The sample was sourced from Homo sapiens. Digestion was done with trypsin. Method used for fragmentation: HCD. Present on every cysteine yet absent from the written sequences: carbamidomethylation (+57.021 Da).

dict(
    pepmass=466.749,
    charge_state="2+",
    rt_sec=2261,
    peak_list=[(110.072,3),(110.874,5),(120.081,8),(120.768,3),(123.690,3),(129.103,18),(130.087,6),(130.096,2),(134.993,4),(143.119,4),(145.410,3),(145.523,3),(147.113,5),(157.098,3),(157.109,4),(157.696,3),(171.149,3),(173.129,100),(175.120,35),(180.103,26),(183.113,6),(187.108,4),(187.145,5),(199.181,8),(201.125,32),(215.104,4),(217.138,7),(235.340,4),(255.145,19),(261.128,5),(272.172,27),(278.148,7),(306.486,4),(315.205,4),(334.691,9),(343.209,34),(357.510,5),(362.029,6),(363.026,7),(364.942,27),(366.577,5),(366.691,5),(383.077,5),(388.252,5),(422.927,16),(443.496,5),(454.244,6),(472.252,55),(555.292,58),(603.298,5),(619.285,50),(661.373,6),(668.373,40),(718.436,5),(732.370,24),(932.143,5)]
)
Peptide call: SLIM[+15.9949]EAPR
Estimated probability: 99%
Also possible: nothing close
PTMs: oxidation on M4
Monoisotopic mass: 931.4797 Da
Bonds covered: 6 of 7
Source protein: Zeta-sarcoglycan (SGCZ, Q96LD1)
Location: 201-208
Measured neutral mass: 931.483 Da
Order not shown by the fragments: S1-L2
Fragment assignments: 175.120: y1, 272.172: y2, 343.209: y3, 472.252: y4, 619.285: y5, 732.370: y6, 366.691: y6++, 201.125: b2, 157.109: y1-H2O, 255.145: y2-NH3, 454.244: y4-H2O, 555.292: y5-CH4SO, 668.373: y6-CH4SO, 334.691: y6-CH4SO++, 183.113: b2-H2O, 173.129: a2, 261.128: internal IM[+15.9949]